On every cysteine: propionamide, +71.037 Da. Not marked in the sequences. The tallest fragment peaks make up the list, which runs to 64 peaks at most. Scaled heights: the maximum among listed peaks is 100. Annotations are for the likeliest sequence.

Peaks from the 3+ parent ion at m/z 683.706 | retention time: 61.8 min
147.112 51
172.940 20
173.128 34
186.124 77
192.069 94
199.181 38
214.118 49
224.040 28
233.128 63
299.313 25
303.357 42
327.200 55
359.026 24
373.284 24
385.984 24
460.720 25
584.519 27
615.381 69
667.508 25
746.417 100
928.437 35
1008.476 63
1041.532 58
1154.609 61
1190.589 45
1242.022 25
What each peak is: 147.112 y1, 373.284 y3, 615.381 y5, 746.417 b7
Best match: FKQVGVSLTDDLMNQLLK (prob. 0.90)
Modified residues: none; Theoretical neutral mass: 2048.0976 Da; Cleavages seen: 4 of 17; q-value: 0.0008; Protein: FAST kinase domain-containing protein 5, mitochondrial (Fastkd5, Q7TMV3); Species: Mus musculus; Precursor neutral mass: 2048.096 Da; Order not shown by the fragments: F1-S7, L8-M13, N14-Q15

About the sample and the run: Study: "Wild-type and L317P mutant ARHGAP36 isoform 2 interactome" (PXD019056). organism=Mus musculus. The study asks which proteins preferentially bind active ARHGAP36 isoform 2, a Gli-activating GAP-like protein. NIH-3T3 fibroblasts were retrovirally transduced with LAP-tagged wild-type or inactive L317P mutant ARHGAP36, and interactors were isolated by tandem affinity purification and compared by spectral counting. Enzyme used for proteolysis: trypsin.